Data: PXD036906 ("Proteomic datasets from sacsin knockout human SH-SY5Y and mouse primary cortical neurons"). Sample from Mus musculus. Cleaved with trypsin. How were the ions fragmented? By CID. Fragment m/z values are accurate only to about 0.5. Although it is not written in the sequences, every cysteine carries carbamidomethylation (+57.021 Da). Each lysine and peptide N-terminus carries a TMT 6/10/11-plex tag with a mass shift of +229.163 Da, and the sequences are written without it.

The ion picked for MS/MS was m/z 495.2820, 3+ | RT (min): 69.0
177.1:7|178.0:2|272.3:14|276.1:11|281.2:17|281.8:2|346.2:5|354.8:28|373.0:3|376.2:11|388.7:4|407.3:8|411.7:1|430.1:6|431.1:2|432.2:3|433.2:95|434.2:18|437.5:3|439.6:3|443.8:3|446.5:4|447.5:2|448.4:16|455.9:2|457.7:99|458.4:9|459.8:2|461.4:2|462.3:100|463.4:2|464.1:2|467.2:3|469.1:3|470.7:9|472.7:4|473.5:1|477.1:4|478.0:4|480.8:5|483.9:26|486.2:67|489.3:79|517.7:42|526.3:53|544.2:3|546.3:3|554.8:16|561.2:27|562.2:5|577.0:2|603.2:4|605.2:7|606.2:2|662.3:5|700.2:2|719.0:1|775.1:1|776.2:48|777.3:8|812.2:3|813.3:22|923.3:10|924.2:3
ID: LDFGNFQGK
How sure: 0.99
Could also be: none
Chemical formula: C63[13C]8H108N14[15N]2O18
Share of listed intensity explained: 57%
Bonds covered: 6 of 8
From protein: Gamma-glutamylcyclotransferase (Ggct, Q9D7X8)
Position in protein: 51-59
Protein's organism: Mus musculus
Measured neutral mass: 1482.824 Da
What each peak is:
* 281.2 = y3 2+
* 354.8 = y4 2+
* 376.2 = y1
* 388.7 = b5 2+
* 430.1 = a2
* 433.2 = y2
* 434.2 = y2 iso1
* 462.3 = b6 2+
* 489.3 = precursor-H2O 3+
* 526.3 = b7 2+
* 544.2 = y3-NH3
* 554.8 = b8 2+
* 561.2 = y3
* 562.2 = y3 iso1
* 605.2 = b3
* 606.2 = b3 iso1
* 662.3 = b4
* 776.2 = b5
* 777.3 = b5 iso1
* 923.3 = b6
* 924.2 = b6 iso1